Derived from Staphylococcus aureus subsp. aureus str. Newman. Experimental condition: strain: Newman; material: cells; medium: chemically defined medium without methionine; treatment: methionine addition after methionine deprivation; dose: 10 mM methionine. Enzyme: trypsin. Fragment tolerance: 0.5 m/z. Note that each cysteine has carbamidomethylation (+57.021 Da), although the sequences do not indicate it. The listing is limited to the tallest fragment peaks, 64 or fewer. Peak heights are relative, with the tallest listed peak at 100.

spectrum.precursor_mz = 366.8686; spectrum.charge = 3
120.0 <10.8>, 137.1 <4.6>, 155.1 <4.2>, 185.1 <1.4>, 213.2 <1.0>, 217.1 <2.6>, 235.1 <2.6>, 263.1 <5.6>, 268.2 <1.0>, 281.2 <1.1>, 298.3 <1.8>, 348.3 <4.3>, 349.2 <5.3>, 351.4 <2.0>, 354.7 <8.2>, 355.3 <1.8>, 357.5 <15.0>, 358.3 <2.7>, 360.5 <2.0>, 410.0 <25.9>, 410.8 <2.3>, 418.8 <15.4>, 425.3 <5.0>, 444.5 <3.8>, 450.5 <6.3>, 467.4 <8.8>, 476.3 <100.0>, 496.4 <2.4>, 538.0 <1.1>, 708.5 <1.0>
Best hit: FDQFK[+8.0142]GNVK[+8.0142]
Reliability: 99%
Other possibilities: n/a
Modified residues: a heavy SILAC label on K5 and a heavy SILAC label on K9
Precursor error: -0.1 ppm
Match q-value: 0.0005
Protein match: UPF0337 protein SAV1625 (SAV1625, Q99TM4)
Residues: 7-15
Species: Staphylococcus aureus
Peaks accounted for:
476.3,y8(2+)
418.8,y7(2+)
357.5,b6-18(2+)
120.0,F immonium
467.4,y8-18(2+)
354.7,y6(2+)
263.1,b2
425.3,y4
137.1,y1-18
155.1,y1
235.1,a2
708.5,y6